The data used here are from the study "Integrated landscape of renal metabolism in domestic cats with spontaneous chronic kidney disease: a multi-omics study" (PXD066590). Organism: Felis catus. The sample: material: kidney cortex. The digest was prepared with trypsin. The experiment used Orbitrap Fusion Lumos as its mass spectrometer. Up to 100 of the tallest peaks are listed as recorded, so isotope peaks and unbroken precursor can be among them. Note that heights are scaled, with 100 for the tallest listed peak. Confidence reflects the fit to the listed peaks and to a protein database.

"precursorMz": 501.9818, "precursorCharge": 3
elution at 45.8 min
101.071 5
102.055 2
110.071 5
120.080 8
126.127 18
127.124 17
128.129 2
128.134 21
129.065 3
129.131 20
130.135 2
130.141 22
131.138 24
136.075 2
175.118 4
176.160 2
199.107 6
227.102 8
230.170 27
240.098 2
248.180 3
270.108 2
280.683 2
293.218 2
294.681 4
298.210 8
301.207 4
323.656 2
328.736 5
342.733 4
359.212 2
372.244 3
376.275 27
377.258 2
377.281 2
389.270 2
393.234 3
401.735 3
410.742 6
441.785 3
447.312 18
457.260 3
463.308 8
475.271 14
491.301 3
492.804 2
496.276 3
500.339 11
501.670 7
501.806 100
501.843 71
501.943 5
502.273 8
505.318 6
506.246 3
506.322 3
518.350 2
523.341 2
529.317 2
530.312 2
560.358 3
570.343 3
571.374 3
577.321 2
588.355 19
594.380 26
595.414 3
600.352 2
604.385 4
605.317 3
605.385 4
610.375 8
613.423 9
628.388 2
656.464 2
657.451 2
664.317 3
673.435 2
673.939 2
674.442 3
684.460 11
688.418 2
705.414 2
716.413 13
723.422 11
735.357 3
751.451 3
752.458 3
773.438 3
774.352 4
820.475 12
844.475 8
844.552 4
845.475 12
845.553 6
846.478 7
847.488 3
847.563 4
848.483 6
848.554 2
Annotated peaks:
- 376.275: y1
- 447.312: y2
- 594.380: y3
- 723.422: y4
- 820.475: y5
- 410.742: y5^2
- 500.339: b3
- 613.423: b4
- 684.460: b5
- 342.733: b5^2
- 529.317: b8^2
- 705.414: y4-H2O
- 401.735: y5-H2O^2
- 595.414: b4-H2O
- 298.210: b4-H2O^2
- 656.464: a5
- 102.055: imm. E
- 120.080: imm. F
- 230.170: cleaved tag
- 126.127: reporter ion
- 127.124: reporter ion
- 128.129: reporter ion
- 128.134: reporter ion
- 129.131: reporter ion
- 130.135: reporter ion
- 130.141: reporter ion
- 131.138: reporter ion
- 377.281: y1+i
Top hit: AAK(tmt)LAPEFAK(tmt) [high, 99%]
Precursor error: +0.6 ppm; Backbone bonds with an ion: 7 of 9; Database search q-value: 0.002; From protein: Peroxiredoxin-6 (PRDX6, A0ABI7WE97); Location: 76-85; Residues the ladder does not order: A1-K3